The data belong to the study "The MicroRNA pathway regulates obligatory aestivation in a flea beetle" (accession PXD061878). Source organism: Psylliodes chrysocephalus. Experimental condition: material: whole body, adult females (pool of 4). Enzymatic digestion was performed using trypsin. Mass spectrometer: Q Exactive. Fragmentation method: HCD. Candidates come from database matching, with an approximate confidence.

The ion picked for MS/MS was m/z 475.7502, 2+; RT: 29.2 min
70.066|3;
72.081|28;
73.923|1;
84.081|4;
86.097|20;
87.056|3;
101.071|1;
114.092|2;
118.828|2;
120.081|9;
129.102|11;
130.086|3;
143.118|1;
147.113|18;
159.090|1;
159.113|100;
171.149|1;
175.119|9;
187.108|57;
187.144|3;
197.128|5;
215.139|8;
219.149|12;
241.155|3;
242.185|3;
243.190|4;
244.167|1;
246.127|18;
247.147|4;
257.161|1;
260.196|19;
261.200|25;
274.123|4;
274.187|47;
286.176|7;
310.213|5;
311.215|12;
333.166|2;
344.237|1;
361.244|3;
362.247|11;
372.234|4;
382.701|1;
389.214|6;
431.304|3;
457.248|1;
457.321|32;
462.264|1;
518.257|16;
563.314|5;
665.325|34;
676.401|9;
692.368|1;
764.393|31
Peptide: SVVFEDVR
Confidence: 99%
Modifications: none; Theoretical neutral mass: 949.4869 Da; Precursor mass error: -1.1 ppm; Bond coverage: 6 of 7; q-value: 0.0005; Protein: Ig-like domain-containing protein (PSYICH_LOCUS13317, A0A9P0D3B4); Residues: 2430-2437; Taxon: Psylliodes chrysocephalus; Neutral mass: 949.486 Da
Matched peaks: 72.081: imm V | 120.081: imm F | 159.113: a2+ | 175.119: y1+ | 187.108: b2+ | 257.161: y2-NH3+ | 274.187: y2+ | 286.176: b3+ | 333.166: y5++ | 382.701: y6++ | 389.214: y3+ | 518.257: y4+ | 665.325: y5+ | 764.393: y6+